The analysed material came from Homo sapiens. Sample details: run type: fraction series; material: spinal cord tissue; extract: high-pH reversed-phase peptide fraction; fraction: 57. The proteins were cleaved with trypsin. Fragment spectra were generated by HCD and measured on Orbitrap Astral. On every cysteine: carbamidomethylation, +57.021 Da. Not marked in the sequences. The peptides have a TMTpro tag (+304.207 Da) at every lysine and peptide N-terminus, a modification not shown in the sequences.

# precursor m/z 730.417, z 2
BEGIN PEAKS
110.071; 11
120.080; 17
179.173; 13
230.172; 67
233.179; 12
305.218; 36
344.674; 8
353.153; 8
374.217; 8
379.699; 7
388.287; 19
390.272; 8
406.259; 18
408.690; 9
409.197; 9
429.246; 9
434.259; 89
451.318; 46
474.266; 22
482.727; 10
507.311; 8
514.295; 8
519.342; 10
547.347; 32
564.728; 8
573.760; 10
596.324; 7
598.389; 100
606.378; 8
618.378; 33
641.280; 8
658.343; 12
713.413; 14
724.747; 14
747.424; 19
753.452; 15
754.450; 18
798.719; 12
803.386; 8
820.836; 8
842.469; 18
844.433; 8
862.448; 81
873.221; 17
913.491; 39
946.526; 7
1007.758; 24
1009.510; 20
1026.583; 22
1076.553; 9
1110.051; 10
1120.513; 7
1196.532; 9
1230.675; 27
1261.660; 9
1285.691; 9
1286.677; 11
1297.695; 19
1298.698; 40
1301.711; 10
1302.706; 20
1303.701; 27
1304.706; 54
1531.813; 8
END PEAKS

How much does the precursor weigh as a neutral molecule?
Result 1458.819 Da; calc: (m/z − 1.00728) × 2.

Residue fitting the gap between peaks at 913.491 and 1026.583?
The spacing comes out at 113.092. That corresponds to leucine or isoleucine (L/I), residue mass 113.084.

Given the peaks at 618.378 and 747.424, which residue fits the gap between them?
The match is glutamine (Q) with deamidation: gap 129.046, residue mass 129.043.

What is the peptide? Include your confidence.
EIAQ[+0.9840]DFK
Confidence: secure, 99%
Alternatives: n/a

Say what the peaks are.
ion	m/z
y1	451.318
y2	598.389
y3	713.413
y4	842.469
y5	913.491
y6	1026.583
b1	434.259
b2	547.347
b3	618.378
b4	747.424
b5	862.448
b6	1009.510
b5-H2O	844.433
a1	406.259
a2	519.342
imm. F	120.080

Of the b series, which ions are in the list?
b1, b2, b3, b4, b5 and b6.

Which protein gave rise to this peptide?
Histone H3.3 (H3-3A, P84243), residues 74 to 80; number of other genes with the same peptide: 3.